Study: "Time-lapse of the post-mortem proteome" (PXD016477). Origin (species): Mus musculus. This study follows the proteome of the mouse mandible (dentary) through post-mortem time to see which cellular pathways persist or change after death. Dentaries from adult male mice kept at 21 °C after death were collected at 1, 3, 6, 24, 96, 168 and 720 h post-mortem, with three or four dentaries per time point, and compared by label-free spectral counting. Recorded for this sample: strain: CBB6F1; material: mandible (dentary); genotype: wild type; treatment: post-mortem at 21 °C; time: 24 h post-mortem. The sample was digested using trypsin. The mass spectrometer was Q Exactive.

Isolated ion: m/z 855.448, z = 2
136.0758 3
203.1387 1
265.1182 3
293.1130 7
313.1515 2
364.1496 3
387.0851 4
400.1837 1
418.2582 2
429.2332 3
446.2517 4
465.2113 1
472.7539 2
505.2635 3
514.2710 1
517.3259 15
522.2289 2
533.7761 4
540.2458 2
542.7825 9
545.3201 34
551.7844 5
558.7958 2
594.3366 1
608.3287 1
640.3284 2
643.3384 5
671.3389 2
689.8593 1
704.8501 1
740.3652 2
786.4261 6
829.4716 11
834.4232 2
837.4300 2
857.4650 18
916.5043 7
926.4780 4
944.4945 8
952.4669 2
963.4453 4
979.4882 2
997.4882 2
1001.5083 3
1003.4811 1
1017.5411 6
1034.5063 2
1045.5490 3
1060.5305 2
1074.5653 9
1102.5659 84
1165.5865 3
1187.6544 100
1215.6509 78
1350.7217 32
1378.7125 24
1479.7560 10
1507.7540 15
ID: FRAAVPSGASTGIYEAL, probability 0.99
PTMs: none
Elemental formula: C77H120N20O24
Theoretical neutral mass: 1708.8784 Da
Bonds covered: 10 of 16
Observed mass: 1708.881 Da
Peptide ends: one end was not made by the enzyme
Annotation: 136.08 Imm-Y | 203.14 y2 | 265.12 internal YE-CO | 293.11 internal YE | 313.15 internal PSGA | 364.15 internal YEA | 400.18 internal PSGAS | 418.26 a4 | 429.23 b9++ | 446.25 b4 | 472.75 b10++ | 514.27 b11-H2O++ | 517.33 a5 | 542.78 b12-H2O++ | 545.32 b5 | 551.78 b12++ | 608.33 y5 | 689.86 b14++ | 786.43 b8 | 829.47 a9 | 857.47 b9 | 916.50 a10 | 926.48 b10-H2O | 944.49 b10 | 1045.55 b11 | 1074.57 a12 | 1102.57 b12 | 1187.65 a13 | 1215.65 b13 | 1350.72 a14 | 1378.71 b14 | 1479.76 a15 | 1507.75 b15